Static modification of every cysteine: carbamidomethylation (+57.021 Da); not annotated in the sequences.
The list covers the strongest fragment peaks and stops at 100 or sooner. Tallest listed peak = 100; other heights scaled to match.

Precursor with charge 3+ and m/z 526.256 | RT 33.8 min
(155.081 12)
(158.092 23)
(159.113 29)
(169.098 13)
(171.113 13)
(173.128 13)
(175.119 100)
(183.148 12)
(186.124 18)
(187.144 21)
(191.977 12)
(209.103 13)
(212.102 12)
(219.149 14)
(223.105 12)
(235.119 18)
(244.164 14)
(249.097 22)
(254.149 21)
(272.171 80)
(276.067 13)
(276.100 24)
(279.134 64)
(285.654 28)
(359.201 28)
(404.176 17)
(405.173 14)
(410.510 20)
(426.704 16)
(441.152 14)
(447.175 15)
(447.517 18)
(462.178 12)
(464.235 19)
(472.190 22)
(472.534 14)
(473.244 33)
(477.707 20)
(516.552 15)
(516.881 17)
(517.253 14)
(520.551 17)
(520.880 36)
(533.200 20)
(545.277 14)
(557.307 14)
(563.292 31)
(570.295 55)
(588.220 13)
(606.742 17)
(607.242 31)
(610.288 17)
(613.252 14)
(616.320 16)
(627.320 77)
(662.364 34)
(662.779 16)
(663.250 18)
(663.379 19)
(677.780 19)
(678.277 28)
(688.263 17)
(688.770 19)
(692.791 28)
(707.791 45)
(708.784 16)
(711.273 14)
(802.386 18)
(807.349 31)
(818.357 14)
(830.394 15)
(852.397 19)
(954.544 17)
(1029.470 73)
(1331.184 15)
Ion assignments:
175.119 → y(1)
272.171 → y(2)
359.201 → y(3)
473.244 → y(4)
570.295 → y(5)
285.654 → y(5)++
627.320 → y(6)
563.292 → b(5)
662.364 → b(6)
158.092 → y(1)-NH3
610.288 → y(6)-NH3
545.277 → b(5)-H2O
Proposed peptide: DGYKVVAGCGPNSPR (0.99)
Modified residues: only the fixed ones; Source protein: Acetoacetyl-CoA reductase (phaB, Q1LNN5); Species: Cupriavidus metallidurans; Residues whose order the peaks leave open: D1-V5, A7-C9

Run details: The sample originates from Cupriavidus metallidurans CH34. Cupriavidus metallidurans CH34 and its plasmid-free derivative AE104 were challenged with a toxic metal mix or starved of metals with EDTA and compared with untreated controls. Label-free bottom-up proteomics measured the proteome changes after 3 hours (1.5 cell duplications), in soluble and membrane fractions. Recorded for this sample: medium: Tris-buffered mineral salt medium with sodium gluconate. Peptides were produced with trypsin as the protease. Instrument: Orbitrap Exploris 480 (fragmentation by HCD).